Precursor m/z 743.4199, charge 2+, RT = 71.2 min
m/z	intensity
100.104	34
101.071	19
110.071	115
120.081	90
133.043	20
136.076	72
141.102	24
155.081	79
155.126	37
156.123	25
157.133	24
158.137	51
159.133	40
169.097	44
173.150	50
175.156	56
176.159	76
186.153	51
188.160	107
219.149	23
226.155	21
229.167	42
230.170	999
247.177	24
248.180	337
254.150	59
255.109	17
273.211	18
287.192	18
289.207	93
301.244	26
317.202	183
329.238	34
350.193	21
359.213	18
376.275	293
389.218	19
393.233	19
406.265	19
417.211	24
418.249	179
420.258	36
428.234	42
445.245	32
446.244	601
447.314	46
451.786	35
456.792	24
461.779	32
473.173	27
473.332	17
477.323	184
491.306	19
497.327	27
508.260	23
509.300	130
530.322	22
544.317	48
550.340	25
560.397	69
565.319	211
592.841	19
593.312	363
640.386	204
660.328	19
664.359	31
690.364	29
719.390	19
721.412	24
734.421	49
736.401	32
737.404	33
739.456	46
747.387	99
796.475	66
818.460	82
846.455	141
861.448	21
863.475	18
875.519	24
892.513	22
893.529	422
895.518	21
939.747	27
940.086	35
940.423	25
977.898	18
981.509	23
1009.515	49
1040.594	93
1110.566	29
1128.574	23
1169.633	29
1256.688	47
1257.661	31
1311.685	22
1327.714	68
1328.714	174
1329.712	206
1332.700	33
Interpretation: [+229.1629]-SEFPGVYTK[+229.1629], probability 99%
PTMs: a TMT 6/10/11-plex tag on the N-terminus and a TMT 6/10/11-plex tag on K9
Molecular formula: C64[13C]8H110N12[15N]2O19
Precursor mass error: -1.9 ppm
Share of listed intensity explained: 62%
Cleavages seen: 8 of 8
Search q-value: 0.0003
Protein match: Complement factor I (CFI, A0A3Q1MIF4)
Observed mass: 1484.825 Da
Peaks accounted for:
  120.081 F immonium
  136.076 Y immonium
  155.081 int PG
  230.170 whole tag
  254.150 int PGV
  289.207 a1
  317.202 b1
  376.275 y1
  417.211 int PGVY
  418.249 a2
  428.234 b2-H2O
  446.244 b2
  477.323 y2
  565.319 a3
  593.312 b3
  640.386 y3
  690.364 b4
  719.390 a5
  734.421 prec-H2O++
  739.456 y4
  747.387 b5
  796.475 y5
  818.460 a6
  846.455 b6
  875.519 y6-H2O
  893.529 y6
  1009.515 b7
  1040.594 y7
  1110.566 b8
  1169.633 y8

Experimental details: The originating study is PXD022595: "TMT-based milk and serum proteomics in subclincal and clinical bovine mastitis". The origin of the sample is Bos taurus. Conditions of this sample: material: serum. Proteolysis: trypsin. Acquisition instrument: Q Exactive.